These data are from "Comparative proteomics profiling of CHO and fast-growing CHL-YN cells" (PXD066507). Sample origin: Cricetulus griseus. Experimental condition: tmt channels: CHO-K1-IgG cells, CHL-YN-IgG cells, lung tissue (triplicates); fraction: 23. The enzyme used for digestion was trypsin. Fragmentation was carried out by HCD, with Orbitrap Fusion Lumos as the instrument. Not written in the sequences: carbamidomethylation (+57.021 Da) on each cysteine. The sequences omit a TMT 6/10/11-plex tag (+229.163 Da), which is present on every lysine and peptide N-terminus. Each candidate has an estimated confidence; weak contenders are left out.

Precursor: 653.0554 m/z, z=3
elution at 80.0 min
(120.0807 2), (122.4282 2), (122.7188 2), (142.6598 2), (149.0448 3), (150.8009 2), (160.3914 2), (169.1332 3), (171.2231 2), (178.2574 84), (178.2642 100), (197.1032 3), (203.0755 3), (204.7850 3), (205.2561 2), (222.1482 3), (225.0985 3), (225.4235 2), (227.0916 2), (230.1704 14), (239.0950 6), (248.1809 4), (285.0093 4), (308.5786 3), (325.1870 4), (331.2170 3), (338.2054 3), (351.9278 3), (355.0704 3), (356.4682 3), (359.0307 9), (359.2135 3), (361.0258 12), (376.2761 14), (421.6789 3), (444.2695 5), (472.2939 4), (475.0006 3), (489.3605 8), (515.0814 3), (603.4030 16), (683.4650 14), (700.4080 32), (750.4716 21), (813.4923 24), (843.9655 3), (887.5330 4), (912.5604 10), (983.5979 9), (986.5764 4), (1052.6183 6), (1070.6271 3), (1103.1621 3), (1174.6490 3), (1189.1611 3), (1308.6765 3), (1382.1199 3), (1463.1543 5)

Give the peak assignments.
y1 376.2761 | y2 489.3605 | y3 603.4030 | y4 750.4716 | y5 887.5330 | y5²⁺ 444.2695 | b1 359.2135 | b2 472.2939 | b4 700.4080 | b5 813.4923 | b6 912.5604 | b7 983.5979 | b8 1070.6271 | b8-H2O 1052.6183 | a1 331.2170 | F immonium 120.0807 | tag ion 230.1704

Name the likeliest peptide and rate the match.
ELLDLVASHFNLK (high, 99%)

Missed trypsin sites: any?
No.

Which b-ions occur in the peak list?
b1, b2, b4, b5, b6, b7 and b8.

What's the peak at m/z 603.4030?
m/z 603.4030 is y3: the last 3 residues (NLK), charge 1+.

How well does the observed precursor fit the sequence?
Expected m/z 653.0556; deviation -0.3 ppm.